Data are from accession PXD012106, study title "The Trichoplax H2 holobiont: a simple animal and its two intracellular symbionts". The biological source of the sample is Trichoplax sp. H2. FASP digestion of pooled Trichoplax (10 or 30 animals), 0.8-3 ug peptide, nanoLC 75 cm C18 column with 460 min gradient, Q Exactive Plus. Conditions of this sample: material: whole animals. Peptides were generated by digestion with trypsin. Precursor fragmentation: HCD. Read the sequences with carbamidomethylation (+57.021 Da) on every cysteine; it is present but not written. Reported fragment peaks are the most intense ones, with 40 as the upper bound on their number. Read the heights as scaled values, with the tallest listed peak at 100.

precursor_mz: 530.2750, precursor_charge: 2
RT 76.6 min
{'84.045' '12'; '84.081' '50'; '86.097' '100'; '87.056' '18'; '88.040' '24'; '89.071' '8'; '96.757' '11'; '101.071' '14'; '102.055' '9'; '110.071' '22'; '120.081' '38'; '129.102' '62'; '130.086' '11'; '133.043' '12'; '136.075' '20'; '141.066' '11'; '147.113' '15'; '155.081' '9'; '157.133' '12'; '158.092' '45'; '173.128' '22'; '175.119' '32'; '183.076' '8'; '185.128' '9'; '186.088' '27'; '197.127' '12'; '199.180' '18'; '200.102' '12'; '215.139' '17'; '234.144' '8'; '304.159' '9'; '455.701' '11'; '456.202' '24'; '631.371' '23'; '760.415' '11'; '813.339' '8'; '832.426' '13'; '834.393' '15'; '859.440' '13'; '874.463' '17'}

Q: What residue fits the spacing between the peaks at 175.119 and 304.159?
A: That is a gap of 129.040, so it matches glutamate (E) (residue mass 129.043).

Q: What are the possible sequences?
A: NANETLLER, confident

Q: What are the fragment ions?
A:
  84.045 E-H2O immonium
  86.097 L/I immonium
  87.056 a1
  102.055 E immonium
  158.092 a2
  175.119 y1
  186.088 b2
  304.159 y2
  631.371 y5
  760.415 y6
  874.463 y7

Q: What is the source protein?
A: Tubby-like protein (TRIADDRAFT_33067, B3SBY7, Trichoplax adhaerens), residues 146 to 154.